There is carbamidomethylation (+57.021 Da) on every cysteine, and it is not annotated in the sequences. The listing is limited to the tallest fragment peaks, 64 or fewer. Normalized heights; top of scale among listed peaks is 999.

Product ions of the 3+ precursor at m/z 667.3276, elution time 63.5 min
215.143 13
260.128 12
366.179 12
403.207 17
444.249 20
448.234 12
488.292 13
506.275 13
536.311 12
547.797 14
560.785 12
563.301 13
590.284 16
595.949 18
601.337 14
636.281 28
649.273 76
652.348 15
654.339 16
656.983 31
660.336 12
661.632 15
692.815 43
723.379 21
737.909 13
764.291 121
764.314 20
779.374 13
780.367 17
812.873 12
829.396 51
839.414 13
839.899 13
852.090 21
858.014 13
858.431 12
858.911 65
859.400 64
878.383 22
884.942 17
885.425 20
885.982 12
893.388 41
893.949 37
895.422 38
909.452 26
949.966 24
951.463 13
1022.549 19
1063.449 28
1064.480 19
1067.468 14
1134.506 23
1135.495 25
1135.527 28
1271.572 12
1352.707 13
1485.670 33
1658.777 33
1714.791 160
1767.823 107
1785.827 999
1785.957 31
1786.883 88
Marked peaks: y4+ (403.207) | y6+ (649.273) | y7+ (764.291) | y9+ (1063.449) | y10+ (1134.506) | y11+ (1271.572) | y11++ (636.281) | y12++ (692.815) | y13+ (1485.670) | y15++ (829.396) | y16+ (1714.791) | y17+ (1785.827) | y17+++ (595.949) | y18++ (949.966) | b5+ (444.249) | y17-H2O+ (1767.823)
First choice: TIAGTATLHAWIDMDGNGR
Confidence: very high
Chemical formula: C85H134N26O28S; Calculated mass: 1998.9582 Da; Share of listed intensity explained: 63%; Bond coverage: 13 of 18; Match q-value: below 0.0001; Observed mass: 1998.961 Da

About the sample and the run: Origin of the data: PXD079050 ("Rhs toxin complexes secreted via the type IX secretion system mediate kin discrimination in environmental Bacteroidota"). Derived from Chryseobacterium nematophagum. Sample details: material: culture supernatant (secreted proteins); genotype: wild type; time: overnight culture; extract: TCA precipitation. Protein cleavage by trypsin. Mass spectrometer: timsTOF HT.